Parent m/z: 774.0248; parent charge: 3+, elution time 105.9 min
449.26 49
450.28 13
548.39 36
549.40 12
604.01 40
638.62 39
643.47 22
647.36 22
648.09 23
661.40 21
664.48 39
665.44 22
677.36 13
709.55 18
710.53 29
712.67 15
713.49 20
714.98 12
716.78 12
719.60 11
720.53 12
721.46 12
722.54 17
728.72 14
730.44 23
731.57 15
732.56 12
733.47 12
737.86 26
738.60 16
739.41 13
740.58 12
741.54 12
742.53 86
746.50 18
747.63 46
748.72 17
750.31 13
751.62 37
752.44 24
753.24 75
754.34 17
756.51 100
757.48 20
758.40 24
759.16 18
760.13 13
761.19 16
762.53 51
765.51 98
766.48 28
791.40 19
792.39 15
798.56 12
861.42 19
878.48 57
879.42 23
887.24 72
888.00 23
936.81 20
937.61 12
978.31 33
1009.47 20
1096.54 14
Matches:
* [TMT6plex]-SAYITPC[Carbamidomethyl]TTSMSNEVC[Carbamidomethyl]NR (confident, 99%)
PTMs: a TMT 6/10/11-plex tag on the N-terminus, carbamidomethylation on C7 and carbamidomethylation on C16
Matched intensity: 39%
Bond coverage: 8 of 17
Organism: Mus musculus
Order taken from the database: S1-I4, T5-T9, C16-R18
Fragment matches:
756.51 → b(12)-H2O++
765.51 → b(5)+ or b(12)++
887.24 → b(14)++
878.48 → y(7)+
449.26 → y(3)+
604.01 → b(9)-H2O++
664.48 → b(4)+
548.39 → y(4)+
879.42 → y(7)+ isotope
665.44 → b(4)+ isotope
936.81 → b(15)++
1009.47 → y(8)+
791.40 → y(6)+
861.42 → y(7)-NH3+
1096.54 → y(9)+
450.28 → y(3)+ isotope
677.36 → y(5)+
549.40 → y(4)+ isotope

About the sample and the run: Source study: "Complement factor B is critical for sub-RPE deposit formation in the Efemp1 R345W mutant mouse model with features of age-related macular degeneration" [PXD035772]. The sample material stems from Mus musculus. Whole eyes minus lens; reduction, alkylation, ethanol-chloroform precipitation, trypsin digestion, TMT11 labelling, pooled, high-pH reversed-phase fractionation into 12 fractions, SPS-MS3 on Orbitrap Fusion Lumos. The protease used was trypsin. Precursors were fragmented using CID; instrument: Orbitrap Fusion Lumos. MS2 resolution: low (0.5 m/z tolerance).